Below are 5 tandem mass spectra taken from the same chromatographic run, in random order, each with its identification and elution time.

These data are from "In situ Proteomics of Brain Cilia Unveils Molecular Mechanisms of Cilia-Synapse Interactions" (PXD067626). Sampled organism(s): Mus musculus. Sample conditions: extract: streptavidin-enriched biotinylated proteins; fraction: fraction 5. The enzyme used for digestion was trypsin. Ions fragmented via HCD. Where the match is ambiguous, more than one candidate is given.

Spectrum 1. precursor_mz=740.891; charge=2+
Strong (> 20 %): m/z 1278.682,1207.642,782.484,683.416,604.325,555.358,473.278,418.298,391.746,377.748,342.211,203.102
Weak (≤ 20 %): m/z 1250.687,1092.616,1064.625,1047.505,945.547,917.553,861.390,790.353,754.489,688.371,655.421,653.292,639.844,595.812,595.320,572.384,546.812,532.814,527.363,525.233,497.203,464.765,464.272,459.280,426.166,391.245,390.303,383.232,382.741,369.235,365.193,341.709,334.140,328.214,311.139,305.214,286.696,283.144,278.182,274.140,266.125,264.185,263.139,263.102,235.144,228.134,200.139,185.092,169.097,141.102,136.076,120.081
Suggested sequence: (tmtpro)-LHQVYFDAPS - firm
Peaks accounted for: 120.081 (F immonium), 136.076 (Y immonium), 141.102 (int(AP-28)), 169.097 (int(AP)), 185.092 (y2-18), 200.139 (int(QV-28)), 203.102 (y2), 228.134 (int(QV)), 235.144 (int(VY-28)), 263.102 (int(FD)), 263.139 (int(VY)), 266.125 (int(HQ)), 274.140 (y3), 283.144 (int(YF-28)), 305.214 (whole tag), 311.139 (int(YF)), 334.140 (int(FDA)), 365.193 (int(HQV)), 390.303 (a1), 418.298 (b1), 426.166 (int(YFD)), 464.272 (b5-18^2+), 464.765 (b5-17^2+), 473.278 (b5^2+), 497.203 (int(YFDA)), 525.233 (int(VYFD)), 527.363 (a2), 546.812 (b6^2+), 555.358 (b2), 595.320 (b7-18^2+), 595.812 (b7-17^2+), 604.325 (b7^2+), 639.844 (b8^2+), 655.421 (a3), 683.416 (b3), 688.371 (b9^2+), 754.489 (a4), 782.484 (b4), 917.553 (a5), 945.547 (b5), 1064.625 (a6), 1092.616 (b6), 1207.642 (b7), 1250.687 (a8), 1278.682 (b8)
Eluted at 53.9 min

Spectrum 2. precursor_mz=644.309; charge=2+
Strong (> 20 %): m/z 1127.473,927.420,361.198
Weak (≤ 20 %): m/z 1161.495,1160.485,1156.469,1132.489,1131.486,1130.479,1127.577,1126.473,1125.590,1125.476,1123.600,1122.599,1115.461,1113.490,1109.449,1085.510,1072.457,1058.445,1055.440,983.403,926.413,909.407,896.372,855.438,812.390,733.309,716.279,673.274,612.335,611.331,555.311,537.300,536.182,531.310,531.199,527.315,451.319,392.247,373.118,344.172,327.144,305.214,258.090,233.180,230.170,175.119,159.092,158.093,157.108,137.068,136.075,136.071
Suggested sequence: (tmtpro)-SYPC(cam)DWR - good
Peaks accounted for: 136.075 (Y immonium), 157.108 (y1-18), 158.093 (y1-17), 159.092 (W immonium), 175.119 (y1), 258.090 (int(PC(cam))), 305.214 (whole tag), 344.172 (y2-17), 361.198 (y2), 373.118 (int(PC(cam)D)), 392.247 (b1), 527.315 (a2), 536.182 (int(YPC(cam)D)), 537.300 (b2-18), 555.311 (b2), 716.279 (y5-17), 733.309 (y5), 812.390 (b4), 896.372 (y6), 909.407 (b5-18), 927.420 (b5), 1085.510 (a6), 1113.490 (b6)
Eluted at 30.9 min

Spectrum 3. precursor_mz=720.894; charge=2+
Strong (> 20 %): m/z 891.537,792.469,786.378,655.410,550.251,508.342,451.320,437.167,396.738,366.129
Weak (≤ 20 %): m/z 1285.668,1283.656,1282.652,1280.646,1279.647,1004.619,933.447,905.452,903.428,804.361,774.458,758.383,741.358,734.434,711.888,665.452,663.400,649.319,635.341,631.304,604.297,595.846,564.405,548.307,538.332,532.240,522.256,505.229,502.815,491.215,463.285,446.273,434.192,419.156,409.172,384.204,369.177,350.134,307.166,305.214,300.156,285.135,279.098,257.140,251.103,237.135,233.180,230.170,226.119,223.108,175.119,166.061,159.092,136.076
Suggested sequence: SYDALVHFGK(tmtpro) - firm
Peaks accounted for: 136.076 (Y immonium), 223.108 (a2), 237.135 (int(VH)), 251.103 (b2), 257.140 (int(HF-28)), 279.098 (int(YD)), 285.135 (int(HF)), 300.156 (int(DAL)), 305.214 (whole tag), 350.134 (int(YDA)), 366.129 (b3), 384.204 (int(VHF)), 409.172 (a4), 419.156 (b4-18), 437.167 (b4), 446.273 (y5^2+), 451.320 (y1), 502.815 (y6^2+), 508.342 (y2), 522.256 (a5), 532.240 (b5-18), 538.332 (y7^2+), 550.251 (b5), 595.846 (y8^2+), 631.304 (b6-18), 649.319 (b6), 655.410 (y3), 711.888 (p-18^2+), 758.383 (a7), 774.458 (y4-18), 786.378 (b7), 792.469 (y4), 891.537 (y5), 905.452 (a8), 933.447 (b8), 1004.619 (y6)
Eluted at 52.5 min

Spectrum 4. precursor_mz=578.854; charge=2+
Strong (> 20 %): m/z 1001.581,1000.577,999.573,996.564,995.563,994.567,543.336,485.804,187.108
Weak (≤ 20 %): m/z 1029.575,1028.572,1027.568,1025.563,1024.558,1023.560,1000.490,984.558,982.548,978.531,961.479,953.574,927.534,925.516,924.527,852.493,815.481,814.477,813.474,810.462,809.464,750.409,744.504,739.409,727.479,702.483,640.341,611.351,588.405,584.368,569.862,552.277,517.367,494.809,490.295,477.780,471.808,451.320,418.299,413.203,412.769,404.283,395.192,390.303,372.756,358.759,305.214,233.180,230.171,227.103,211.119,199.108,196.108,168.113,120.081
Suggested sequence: (tmtpro)-LVARPEPA - good
Peaks accounted for: 187.108 (y2), 305.214 (whole tag), 372.756 (b4^2+), 390.303 (a1), 395.192 (y4-18), 412.769 (b5-17^2+), 413.203 (y4), 418.299 (b1), 485.804 (b6^2+), 517.367 (b2), 552.277 (y5-17), 588.405 (b3), 640.341 (y6), 727.479 (b4-17), 739.409 (y7), 744.504 (b4), 953.574 (b6-17)
Eluted at 27.8 min

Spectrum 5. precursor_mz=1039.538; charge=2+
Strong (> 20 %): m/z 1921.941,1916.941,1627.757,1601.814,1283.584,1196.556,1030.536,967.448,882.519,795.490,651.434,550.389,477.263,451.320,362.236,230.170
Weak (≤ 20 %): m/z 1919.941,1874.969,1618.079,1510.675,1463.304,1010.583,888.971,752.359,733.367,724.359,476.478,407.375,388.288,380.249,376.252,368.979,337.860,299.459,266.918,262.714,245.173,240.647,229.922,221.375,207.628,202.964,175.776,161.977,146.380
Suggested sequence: (tmtpro)-GDGSMSQTQSGSTVK(tmtpro) - firm
Peaks accounted for: 362.236 (b1), 451.320 (y1), 477.263 (b2), 550.389 (y2), 651.434 (y3), 724.359 (a5), 752.359 (b5), 795.490 (y5), 882.519 (y6), 967.448 (b7), 1010.583 (y7), 1030.536 (p-18^2+), 1196.556 (b9), 1283.584 (b10), 1510.675 (b13-18), 1601.814 (y13), 1627.757 (b14)
Eluted at 22.3 min